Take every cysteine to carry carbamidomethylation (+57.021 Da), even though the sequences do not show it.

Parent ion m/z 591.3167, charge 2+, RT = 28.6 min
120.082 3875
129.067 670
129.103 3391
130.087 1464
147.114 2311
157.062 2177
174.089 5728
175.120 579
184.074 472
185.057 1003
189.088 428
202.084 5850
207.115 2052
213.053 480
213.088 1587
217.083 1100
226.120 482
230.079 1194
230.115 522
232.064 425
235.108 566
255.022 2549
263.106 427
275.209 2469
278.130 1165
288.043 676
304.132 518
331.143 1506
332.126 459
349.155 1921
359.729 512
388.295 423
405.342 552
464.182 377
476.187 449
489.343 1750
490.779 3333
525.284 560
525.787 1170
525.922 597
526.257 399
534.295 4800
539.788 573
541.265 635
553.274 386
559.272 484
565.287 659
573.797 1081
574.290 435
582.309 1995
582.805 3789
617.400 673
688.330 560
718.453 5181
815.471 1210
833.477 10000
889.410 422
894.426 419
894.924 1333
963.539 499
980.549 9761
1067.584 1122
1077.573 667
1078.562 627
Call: NSFDTQTLKK (99%)
Mods: none; Formula: C51H84N14O18; Calculated monoisotopic mass: 1180.6088 Da; Precursor error: +8.5 ppm; Intensity explained: 78%; Cleavages seen: 9 of 9; Source protein: Natural cytotoxicity triggering receptor 3 ligand 1 (NCR3LG1, Q68D85); Protein positions: 306-315; Stretches of unproven order: none
Matched peaks: 120.082: F immonium; 129.103: y1-H2O+; 130.087: y1-NH3+; 147.114: y1+; 174.089: a2+; 184.074: b2-H2O+; 185.057: b2-NH3+; 189.088: int(DT-CO); 202.084: b2+; 207.115: int(SF-CO); 217.083: int(DT); 230.115: int(TQ); 235.108: int(SF); 263.106: int(FD); 275.209: y2+; 331.143: b3-H2O+; 332.126: b3-NH3+; 349.155: b3+; 359.729: y6++; 388.295: y3+; 464.182: b4+; 489.343: y4+; 490.779: y8++; 525.284: y9-H2O++; 525.787: y9-NH3++; 534.295: y9++; 582.309: parent-H2O++; 582.805: parent-NH3++; 617.400: y5+; 718.453: y6+; 815.471: y7-H2O+; 833.477: y7+; 889.410: b8-H2O+; 980.549: y8+; 1067.584: y9+

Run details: The biological material was derived from Homo sapiens. Fragmented using HCD.